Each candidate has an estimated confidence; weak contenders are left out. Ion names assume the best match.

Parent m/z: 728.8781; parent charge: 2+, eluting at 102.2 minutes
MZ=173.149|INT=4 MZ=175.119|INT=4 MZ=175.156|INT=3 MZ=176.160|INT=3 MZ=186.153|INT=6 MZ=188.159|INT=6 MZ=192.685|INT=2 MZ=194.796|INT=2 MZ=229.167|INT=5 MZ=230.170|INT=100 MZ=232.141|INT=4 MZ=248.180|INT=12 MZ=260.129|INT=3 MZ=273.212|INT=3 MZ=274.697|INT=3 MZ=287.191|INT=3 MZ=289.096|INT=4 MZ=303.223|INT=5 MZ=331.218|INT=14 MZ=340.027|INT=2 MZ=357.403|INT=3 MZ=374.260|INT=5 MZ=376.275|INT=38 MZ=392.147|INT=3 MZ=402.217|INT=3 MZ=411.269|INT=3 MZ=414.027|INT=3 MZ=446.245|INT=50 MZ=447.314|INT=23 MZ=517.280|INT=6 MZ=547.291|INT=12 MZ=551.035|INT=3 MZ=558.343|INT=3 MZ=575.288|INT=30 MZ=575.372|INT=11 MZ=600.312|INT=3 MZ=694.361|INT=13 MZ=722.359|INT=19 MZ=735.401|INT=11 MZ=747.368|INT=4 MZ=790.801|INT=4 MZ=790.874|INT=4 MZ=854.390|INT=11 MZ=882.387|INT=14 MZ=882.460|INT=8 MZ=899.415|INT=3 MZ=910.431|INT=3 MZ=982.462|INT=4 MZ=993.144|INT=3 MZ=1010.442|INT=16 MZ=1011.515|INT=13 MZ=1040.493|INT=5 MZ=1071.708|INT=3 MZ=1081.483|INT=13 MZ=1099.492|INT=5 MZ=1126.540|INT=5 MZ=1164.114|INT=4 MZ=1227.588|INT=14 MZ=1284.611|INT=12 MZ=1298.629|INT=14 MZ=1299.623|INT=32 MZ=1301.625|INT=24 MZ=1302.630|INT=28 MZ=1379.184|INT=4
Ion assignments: 376.275 [y1+], 447.314 [y2+], 575.372 [y3+], 735.401 [y4+], 1011.515 [y6+], 1126.540 [y7+], 331.218 [b1+], 446.245 [b2+], 575.288 [b3+], 722.359 [b4+], 882.387 [b5+], 1010.442 [b6+], 1081.483 [b7+], 558.343 [y3-NH3+], 303.223 [a1+], 547.291 [a3+], 694.361 [a4+], 854.390 [a5+], 289.096 [int. C[Carbamidomethyl]Q], 392.147 [int. DEF], 230.170 [whole tag]
ID: [TMT6plex]-TDEFC[Carbamidomethyl]QAK[TMT6plex]
Confidence: very strong, 99%
Modified residues: a TMT 6/10/11-plex tag on the N-terminus, carbamidomethylation on C5 and a TMT 6/10/11-plex tag on K8 | Chemical formula: C57[13C]8H103N13[15N]2O20S | Calculated monoisotopic mass: 1455.7434 Da | Precursor mass error: -1.2 ppm | Intensity explained: 60% | Bond coverage: 7 of 7 | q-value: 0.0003 | Measured neutral mass: 1455.742 Da | Order taken from the database: none

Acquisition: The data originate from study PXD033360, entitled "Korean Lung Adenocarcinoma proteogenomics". Taxonomy: Homo sapiens. Cryo-pulverized tissue lysed in 8 M urea, reduced, alkylated, LysC/trypsin digested, TMT 10-plex labelled, high-pH reversed-phase fractionated (24 fractions), nanoLC C18 50 cm, 180 min gradient, Q Exactive DDA HCD. Sample conditions: material: lung tissue; clinical group: never-smoker lung adenocarcinoma without EGFR or ALK alteration; extract: tryptic peptides, high-pH reversed-phase fraction, global proteome; fraction: 5. Proteins were digested with trypsin. The measurements used Q Exactive as the mass spectrometer and HCD for fragmentation.